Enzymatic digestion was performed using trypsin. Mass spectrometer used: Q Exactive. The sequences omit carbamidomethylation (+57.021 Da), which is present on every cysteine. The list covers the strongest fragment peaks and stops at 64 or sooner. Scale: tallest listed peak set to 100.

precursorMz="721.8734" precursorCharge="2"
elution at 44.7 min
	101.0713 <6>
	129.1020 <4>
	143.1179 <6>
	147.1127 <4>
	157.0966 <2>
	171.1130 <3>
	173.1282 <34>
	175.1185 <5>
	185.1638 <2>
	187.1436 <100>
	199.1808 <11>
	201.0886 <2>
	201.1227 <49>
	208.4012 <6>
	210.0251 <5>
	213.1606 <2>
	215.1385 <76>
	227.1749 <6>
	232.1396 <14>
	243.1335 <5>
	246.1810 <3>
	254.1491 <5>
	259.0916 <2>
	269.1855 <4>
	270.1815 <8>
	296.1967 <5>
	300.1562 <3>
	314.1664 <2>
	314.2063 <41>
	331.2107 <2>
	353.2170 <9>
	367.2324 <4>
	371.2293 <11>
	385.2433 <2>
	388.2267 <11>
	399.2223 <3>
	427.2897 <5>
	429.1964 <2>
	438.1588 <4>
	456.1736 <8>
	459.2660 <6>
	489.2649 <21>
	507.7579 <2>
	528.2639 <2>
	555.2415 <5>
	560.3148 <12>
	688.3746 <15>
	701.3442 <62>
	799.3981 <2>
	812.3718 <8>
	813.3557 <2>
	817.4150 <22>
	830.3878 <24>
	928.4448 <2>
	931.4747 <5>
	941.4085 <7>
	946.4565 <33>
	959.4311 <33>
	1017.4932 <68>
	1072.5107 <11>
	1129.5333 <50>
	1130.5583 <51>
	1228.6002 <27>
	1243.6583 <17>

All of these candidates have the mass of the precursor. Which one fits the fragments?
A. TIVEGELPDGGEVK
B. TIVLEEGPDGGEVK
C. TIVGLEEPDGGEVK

C

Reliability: almost certain, 99%
Assigned peaks: y1-H2O 129.1020, int GL-CO 143.1179, y1 147.1127, int VG 157.0966, int GL 171.1130, int IV-CO 185.1638, a2 187.1436, int IV 213.1606, b2 215.1385, int LE 243.1335, y2 246.1810, int EE 259.0916, int IVG 270.1815, b3-H2O 296.1967, int GLE 300.1562, b3 314.2063, b4-H2O 353.2170, b4 371.2293, int VGLE 399.2223, int GLEE 429.1964, int PDGGE 456.1736, y5 489.2649, int PDGGEV 555.2415, y7 701.3442, y8-H2O 812.3718, y8-NH3 813.3557, y8 830.3878, y9 959.4311, y10 1072.5107, y11 1129.5333, y12 1228.6002
Another precursor seems to contribute: TVLLAEEQTAGVGR, charge 2, m/z 722.40; its peaks: y1 175.1185, b2 201.1227, y2 232.1396, y3 331.2107, y4 388.2267, b4 427.2897, y5 459.2660, y6 560.3148, y7 688.3746, y8 817.4150, y9 946.4565, y10 1017.4932, y12 1243.6583